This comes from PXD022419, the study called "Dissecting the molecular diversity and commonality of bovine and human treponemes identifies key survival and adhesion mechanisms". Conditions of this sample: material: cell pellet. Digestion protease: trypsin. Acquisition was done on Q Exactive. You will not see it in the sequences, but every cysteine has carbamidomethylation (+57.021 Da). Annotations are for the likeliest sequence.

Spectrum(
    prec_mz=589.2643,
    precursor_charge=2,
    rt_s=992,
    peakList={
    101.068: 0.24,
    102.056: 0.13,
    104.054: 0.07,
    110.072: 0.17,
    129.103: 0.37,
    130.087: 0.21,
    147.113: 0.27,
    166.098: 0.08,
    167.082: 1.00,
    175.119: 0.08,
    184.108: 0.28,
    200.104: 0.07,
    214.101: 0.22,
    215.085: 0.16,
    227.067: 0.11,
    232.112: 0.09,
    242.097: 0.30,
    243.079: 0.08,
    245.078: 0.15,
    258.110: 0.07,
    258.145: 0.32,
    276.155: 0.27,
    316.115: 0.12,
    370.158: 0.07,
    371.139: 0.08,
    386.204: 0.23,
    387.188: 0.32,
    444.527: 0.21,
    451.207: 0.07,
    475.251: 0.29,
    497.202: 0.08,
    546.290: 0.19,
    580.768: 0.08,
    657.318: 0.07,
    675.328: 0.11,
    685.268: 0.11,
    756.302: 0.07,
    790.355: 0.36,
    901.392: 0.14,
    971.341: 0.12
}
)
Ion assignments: y1 at 147.113, y2 at 276.155, y4 at 475.251, y5 at 546.290, y6 at 675.328, y7 at 790.355, y1-H2O at 129.103, y1-NH3 at 130.087, y2-H2O at 258.145, y3-H2O at 386.204, y3-NH3 at 387.188, y6-H2O at 657.318, y8-NH3 at 901.392, b2-H2O at 242.097, b2-NH3 at 243.079, b3-H2O at 370.158, b3-NH3 at 371.139, b6-H2O at 685.268, b7-H2O at 756.302, a2 at 232.112, AQ internal at 200.104, DE-H2O internal at 227.067, DE internal at 245.078, QE internal at 258.110, DEA internal at 316.115, immonium E at 102.056, immonium M at 104.054
ID: QMQDEAAQEK
Est. probability: 99%
Modifications: none
Calculated mass: 1176.5081 Da
Precursor mass error: +5.0 ppm
Bond coverage: 6 of 9
Source protein: C-terminal processing peptidase (HMPREF9195_00595, A0AA87NSE1)
Protein positions: 479-488
Neutral mass: 1176.514 Da
Stretches of unproven order: Q1-Q3, A7-Q8